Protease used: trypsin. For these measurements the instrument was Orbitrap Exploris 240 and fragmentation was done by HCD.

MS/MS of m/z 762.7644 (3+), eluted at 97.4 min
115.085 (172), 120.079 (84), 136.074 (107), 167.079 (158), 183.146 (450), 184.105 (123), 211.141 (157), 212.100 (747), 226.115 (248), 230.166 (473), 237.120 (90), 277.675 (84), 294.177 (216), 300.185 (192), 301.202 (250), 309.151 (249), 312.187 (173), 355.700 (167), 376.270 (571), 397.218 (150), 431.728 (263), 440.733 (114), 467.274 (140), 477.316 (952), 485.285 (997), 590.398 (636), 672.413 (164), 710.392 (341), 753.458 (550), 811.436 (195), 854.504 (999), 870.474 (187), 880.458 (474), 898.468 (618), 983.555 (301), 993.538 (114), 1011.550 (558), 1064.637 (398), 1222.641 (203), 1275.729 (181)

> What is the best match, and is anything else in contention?
[TMT6plex]-APSPQTSLPNPITYLTK[TMT6plex] 0.99

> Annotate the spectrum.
{"y1": 376.270, "y2": 477.316, "y3": 590.398, "y4": 753.458, "y5": 854.504, "y7": 1064.637, "y9": 1275.729, "b1": 301.202, "b3": 485.285, "b5": 710.392, "b6": 811.436, "b7": 898.468, "b8": 1011.550, "b10": 1222.641, "b3-H2O": 467.274, "b7-H2O": 880.458, "b8-H2O": 993.538, "a7": 870.474, "a8": 983.555, "int. LP-CO": 183.146, "int. PN-CO": 184.105, "int. LP": 211.141, "int. PN": 212.100, "int. PQ": 226.115, "int. PIT-H2O": 294.177, "int. PNP": 309.151, "int. PIT": 312.187, "imm(Y)": 136.074, "whole tag": 230.166}